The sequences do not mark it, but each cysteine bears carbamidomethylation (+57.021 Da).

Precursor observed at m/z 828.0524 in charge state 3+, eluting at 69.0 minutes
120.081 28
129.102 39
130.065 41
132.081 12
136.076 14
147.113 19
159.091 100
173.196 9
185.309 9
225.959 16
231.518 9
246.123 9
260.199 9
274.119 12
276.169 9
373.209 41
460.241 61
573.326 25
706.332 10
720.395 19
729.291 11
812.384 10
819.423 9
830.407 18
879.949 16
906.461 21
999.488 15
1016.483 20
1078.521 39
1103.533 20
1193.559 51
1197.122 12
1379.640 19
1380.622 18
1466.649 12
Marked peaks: 147.113 = y1 +K | 373.209 = y3 +PE | 460.241 = y4 +S | 573.326 = y5 +I | 720.395 = y6 +F | 1078.521 = y9 +GDW | 1193.559 = y10 +D | 1379.640 = y11 +W | 1466.649 = y12 +S | 830.407 = b8 | 1016.483 = b9 +W | 129.102 = y1-H2O | 246.123 = internal-WS-CO | 274.119 = internal-WS | 276.169 = internal-FK | 120.081 = immonium F | 159.091 = immonium W
Putative peptide: ESFKPSPGWSWDGDWFISPEK
Certainty: 99%
Other candidates: nothing close
Mods: none | Cleavages seen: 10 of 20 | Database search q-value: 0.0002 | Observed mass: 2481.135 Da

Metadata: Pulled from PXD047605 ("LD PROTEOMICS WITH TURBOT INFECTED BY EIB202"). Source species: Scophthalmus maximus. Recorded for this sample: material: liver lipid droplets; time: 48 hours post-injection; treatment: PBS injection (control). Digest: trypsin. Acquisition details: instrument Q Exactive HF, fragmentation HCD.